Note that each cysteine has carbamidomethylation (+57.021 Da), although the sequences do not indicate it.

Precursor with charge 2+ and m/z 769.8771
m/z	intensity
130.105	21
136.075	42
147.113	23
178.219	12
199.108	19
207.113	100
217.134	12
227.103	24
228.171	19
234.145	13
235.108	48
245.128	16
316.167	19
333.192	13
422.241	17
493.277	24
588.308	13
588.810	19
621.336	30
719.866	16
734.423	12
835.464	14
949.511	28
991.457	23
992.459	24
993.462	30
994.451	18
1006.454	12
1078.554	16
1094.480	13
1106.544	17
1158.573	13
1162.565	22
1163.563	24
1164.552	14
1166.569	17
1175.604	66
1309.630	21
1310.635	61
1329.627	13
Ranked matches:
- AYEPENTLQAFQK (99%)
Modified residues: none; Precursor error: -1.1 ppm; Share of listed intensity explained: 51%; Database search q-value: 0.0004; Taxon: Flavobacterium johnsoniae; Stretches of unproven order: A1-Y2, F11-Q12
Identified fragments: 147.11 (y1); 422.24 (y3); 493.28 (y4); 621.34 (y5); 734.42 (y6); 835.46 (y7); 949.51 (y8); 1078.55 (y9); 1175.60 (y10); 588.31 (y10++); 235.11 (b2); 1158.57 (y10-NH3); 207.11 (a2); 199.11 (int EP-CO); 227.10 (int EP); 136.08 (immonium Y)

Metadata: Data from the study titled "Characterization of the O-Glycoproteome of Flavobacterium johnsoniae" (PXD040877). Taxon: Flavobacterium johnsoniae UW101. Sample conditions: strain: UW101; extract: SDS-PAGE gel bands, trypsin digest. The sample was digested using trypsin. Instrument | Orbitrap Fusion Lumos.